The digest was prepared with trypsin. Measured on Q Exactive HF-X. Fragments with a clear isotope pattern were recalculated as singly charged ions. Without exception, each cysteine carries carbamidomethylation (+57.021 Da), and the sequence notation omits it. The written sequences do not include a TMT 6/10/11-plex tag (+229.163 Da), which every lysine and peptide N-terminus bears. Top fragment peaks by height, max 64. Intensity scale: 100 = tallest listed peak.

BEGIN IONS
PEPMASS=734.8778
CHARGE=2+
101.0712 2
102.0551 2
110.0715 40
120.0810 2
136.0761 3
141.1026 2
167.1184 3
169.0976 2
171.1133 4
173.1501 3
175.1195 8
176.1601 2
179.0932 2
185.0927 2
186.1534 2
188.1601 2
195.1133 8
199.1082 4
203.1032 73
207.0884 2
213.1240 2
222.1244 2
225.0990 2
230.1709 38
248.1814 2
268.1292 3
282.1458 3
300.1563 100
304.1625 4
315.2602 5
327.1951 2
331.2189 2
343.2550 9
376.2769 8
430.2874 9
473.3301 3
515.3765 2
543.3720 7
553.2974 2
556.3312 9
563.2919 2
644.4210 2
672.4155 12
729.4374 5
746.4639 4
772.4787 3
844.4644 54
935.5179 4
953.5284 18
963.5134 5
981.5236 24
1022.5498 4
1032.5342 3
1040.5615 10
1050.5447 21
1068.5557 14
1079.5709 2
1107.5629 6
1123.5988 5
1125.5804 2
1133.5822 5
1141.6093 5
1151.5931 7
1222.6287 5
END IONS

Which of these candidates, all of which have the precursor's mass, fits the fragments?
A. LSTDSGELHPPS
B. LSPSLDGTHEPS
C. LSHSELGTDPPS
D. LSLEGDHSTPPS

D (LSLEGDHSTPPS).

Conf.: confident, 99%
Ions assigned:
y2+ +PS: 203.10
y3+ +P: 300.16
b1+ +L: 343.26
b2+ +S: 430.29
b3+ +L: 543.37
b4+ +E: 672.42
b5+ +G: 729.44
b6+ +D: 844.46
b7+ +H: 981.52
b8+ +S: 1068.56
y2-H2O+: 185.09
y3-H2O+: 282.15
b7-H2O+: 963.51
b8-H2O+: 1050.54
b9-H2O+: 1151.59
a1+: 315.26
a3+: 515.38
a4+: 644.42
a7+: 953.53
a8+: 1040.56
internal-PP-CO: 167.12
internal-TP-CO: 171.11
internal-PP: 195.11
internal-TP: 199.11
internal-HS-H2O: 207.09
internal-HS: 225.10
Imm-E: 102.06
Imm-H: 110.07
cleaved tag: 230.17